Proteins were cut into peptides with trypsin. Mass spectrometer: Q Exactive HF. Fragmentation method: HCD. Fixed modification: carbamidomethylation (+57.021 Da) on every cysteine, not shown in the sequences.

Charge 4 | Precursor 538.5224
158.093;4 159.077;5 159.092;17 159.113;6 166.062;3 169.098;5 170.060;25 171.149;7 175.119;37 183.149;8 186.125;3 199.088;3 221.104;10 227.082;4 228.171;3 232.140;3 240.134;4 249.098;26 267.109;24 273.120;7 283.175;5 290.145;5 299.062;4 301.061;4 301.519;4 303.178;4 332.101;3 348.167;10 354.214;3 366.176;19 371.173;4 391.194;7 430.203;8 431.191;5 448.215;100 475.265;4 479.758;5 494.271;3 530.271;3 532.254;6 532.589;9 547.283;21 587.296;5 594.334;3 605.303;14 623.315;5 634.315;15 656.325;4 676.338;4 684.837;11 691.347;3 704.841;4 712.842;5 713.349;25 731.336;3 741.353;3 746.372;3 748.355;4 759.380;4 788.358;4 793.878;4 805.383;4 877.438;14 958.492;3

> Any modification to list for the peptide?
No modification to report.

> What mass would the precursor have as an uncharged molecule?
Evaluating 4 × (m/z − 1.00728) gives 2150.060 Da.

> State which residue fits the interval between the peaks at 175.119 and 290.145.
The observed gap, 115.026, agrees with the residue mass of aspartate (D), 115.027.

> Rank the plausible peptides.
EHVKEPGKAPLCGNSVGTDR
How sure: 99%

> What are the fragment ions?
y_1 +R 175.119; y_2 +D 290.145; y_3 +T 391.194; y_4 +G 448.215; y_5 +V 547.283; y_6 +S 634.315; y_7 +N 748.355; y_8 +G 805.383; b_2 +EH 267.109; b_3 +V 366.176; b_4 +K 494.271; b_5 +E 623.315; b_14 2+ 759.380; y_1-NH3 158.093; y_2-NH3 273.120; y_4-H2O 430.203; y_4-NH3 431.191; y_7-NH3 731.336; y_8-NH3 788.358; b_2-H2O 249.098; b_3-H2O 348.167; b_5-H2O 605.303; b_9-H2O 2+ 479.758; int GT 159.077; int AP 169.098; int GK 186.125; int VK 228.171; int PGK 283.175; int CGN 332.101; int PGKA 354.214; int PLC 371.173

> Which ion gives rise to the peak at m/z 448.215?
The peak at m/z 448.215 is y_4: the last 4 residues (GTDR), charge 1+.

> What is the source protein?
Oligoribonuclease (orn, A0ABY6I8E4), residues 91 to 110.